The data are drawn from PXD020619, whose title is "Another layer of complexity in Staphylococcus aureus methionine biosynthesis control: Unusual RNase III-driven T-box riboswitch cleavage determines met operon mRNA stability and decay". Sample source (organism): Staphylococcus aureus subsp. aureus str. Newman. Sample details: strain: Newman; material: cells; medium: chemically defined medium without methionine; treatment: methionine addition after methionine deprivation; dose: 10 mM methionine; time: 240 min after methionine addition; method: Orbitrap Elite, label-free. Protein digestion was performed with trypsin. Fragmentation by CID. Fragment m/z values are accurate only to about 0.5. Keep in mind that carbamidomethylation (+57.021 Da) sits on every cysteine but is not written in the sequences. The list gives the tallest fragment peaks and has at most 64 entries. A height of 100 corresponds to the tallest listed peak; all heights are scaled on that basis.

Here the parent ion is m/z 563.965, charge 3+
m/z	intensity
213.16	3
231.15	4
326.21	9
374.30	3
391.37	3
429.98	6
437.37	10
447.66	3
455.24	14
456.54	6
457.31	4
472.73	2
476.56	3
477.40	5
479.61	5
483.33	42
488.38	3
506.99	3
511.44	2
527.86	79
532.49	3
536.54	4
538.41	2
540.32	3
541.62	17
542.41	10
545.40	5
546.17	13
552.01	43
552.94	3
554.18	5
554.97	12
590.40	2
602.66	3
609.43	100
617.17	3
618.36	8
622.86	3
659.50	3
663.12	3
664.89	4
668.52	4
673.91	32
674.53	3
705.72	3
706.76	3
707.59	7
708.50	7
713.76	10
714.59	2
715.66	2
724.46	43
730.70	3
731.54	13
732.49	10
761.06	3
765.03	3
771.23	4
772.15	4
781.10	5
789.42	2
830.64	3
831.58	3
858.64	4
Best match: EITEYPANLDQLKR
Est. probability: 99%
Also possible: -
From protein: Adenylosuccinate synthetase (purA, P65884) | Residues: 352-365 | Protein's organism: Staphylococcus aureus | Order taken from the database: E1-I2, P6-L9, D10-R14
Annotation: y5 at 659.50, y9^2 at 527.86, y10^2 at 609.43, y11^2 at 673.91, y12^2 at 724.46, y12^3 at 483.33, b3-H2O at 326.21, b4-H2O at 455.24